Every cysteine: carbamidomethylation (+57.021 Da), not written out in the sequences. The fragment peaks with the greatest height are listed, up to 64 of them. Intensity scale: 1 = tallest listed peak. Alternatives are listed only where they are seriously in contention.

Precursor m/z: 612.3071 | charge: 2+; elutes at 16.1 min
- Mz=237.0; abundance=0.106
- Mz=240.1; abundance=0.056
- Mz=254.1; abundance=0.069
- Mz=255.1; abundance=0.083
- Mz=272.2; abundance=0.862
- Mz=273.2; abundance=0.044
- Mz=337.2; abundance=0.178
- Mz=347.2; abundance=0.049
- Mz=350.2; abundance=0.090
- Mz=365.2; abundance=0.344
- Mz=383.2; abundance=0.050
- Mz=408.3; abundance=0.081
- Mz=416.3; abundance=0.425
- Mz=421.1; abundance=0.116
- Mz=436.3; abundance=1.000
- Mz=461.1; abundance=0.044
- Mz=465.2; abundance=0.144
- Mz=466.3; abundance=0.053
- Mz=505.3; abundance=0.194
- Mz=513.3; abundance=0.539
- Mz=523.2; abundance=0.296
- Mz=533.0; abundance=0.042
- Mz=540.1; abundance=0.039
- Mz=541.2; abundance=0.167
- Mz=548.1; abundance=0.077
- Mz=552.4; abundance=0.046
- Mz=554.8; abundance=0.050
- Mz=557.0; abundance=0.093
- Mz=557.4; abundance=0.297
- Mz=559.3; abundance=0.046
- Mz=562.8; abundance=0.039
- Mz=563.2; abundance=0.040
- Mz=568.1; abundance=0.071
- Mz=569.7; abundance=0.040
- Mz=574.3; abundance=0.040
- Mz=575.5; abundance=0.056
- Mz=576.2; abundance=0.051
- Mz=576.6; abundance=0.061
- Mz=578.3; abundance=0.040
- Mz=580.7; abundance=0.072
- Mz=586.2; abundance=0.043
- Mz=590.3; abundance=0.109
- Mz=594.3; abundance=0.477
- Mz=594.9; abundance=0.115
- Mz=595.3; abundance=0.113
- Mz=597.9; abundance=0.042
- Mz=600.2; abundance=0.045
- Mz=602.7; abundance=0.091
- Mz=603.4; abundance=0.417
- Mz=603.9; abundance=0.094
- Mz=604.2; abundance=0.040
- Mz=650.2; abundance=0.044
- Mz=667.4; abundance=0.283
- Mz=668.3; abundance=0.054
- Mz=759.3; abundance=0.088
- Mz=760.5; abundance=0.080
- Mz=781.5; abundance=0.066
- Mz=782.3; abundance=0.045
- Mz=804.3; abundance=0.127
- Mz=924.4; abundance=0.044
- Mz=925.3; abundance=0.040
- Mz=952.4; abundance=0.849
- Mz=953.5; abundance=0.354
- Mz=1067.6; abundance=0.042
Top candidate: VHLDSDREPR (0.99)
Mass error: -4.7 ppm
Backbone bonds with an ion: 7 of 9
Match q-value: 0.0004
From protein: HP domain-containing protein (AB1Y20_017897, A0AB34JQ23)
Residues: 625-634
Organism: Prymnesium parvum
Observed mass: 1222.600 Da
Residues the ladder does not order: R7-E8, P9-R10
Fragment assignments: 272.2 y_2 | 557.4 y_4 | 759.3 y_6 | 562.8 y_9(2+) | 237.0 b_2 | 350.2 b_3 | 465.2 b_4 | 552.4 b_5 | 667.4 b_6 | 952.4 b_8 | 254.1 y_2-18 | 255.1 y_2-17 | 383.2 y_3-18 | 924.4 a_8 | 603.4 precursor-18(2+) | 466.3 b_4 isotope | 668.3 b_6 isotope | 953.5 b_8 isotope

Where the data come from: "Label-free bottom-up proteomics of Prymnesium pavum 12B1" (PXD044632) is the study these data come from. The sample analysed here came from Prymnesium parvum. The digest was prepared with trypsin. Instrument and fragmentation method: Orbitrap Fusion, CID. MS2 resolution: low (0.5 m/z tolerance).